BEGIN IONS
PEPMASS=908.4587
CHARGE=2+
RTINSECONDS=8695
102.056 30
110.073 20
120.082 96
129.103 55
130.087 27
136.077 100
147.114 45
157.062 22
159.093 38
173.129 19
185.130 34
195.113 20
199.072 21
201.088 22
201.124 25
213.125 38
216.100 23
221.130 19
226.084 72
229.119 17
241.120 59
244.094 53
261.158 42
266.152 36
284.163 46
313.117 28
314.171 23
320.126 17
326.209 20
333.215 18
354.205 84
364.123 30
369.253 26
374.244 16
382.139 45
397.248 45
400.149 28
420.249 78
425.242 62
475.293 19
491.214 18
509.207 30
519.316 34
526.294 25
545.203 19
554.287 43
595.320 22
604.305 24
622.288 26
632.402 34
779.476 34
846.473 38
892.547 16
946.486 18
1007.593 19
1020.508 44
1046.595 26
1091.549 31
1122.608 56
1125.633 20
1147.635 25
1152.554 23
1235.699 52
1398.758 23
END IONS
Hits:
- ENSSYLDDLFLVSSVK, probability 0.99
Molecular formula: C81H126N18O29
Precursor error: +5.0 ppm
Matched intensity: 43%
Bond coverage: 12 of 15
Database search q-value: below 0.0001
Protein match: isoleucine--tRNA ligase (CAALFM_CR03400WA, A0A1D8PSG5)
Residues: 903-918
Protein's organism: Candida albicans
Observed mass: 1814.903 Da
Residues the ladder does not order: E1-N2, S14-V15
Peak assignments: 102.056 -> a1, 120.082 -> F immonium, 129.103 -> y1-18, 130.087 -> y1-17, 136.077 -> Y immonium, 147.114 -> y1, 216.100 -> a2, 226.084 -> b2-18, 244.094 -> b2, 313.117 -> b3-18, 333.215 -> y3, 374.244 -> int. LFL, 400.149 -> b4-18, 420.249 -> y4, 491.214 -> int. DDLF, 519.316 -> y5, 632.402 -> y6, 779.476 -> y7, 892.547 -> y8, 1007.593 -> y9, 1122.608 -> y10, 1235.699 -> y11, 1398.758 -> y12

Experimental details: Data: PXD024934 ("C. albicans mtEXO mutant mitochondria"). In terms of species, the sample is from Candida albicans. Experimental condition: material: isolated mitochondria; extract: FASP trypsin digest. Digested with trypsin. Note that the data were acquired on LTQ Orbitrap Elite with HCD fragmentation.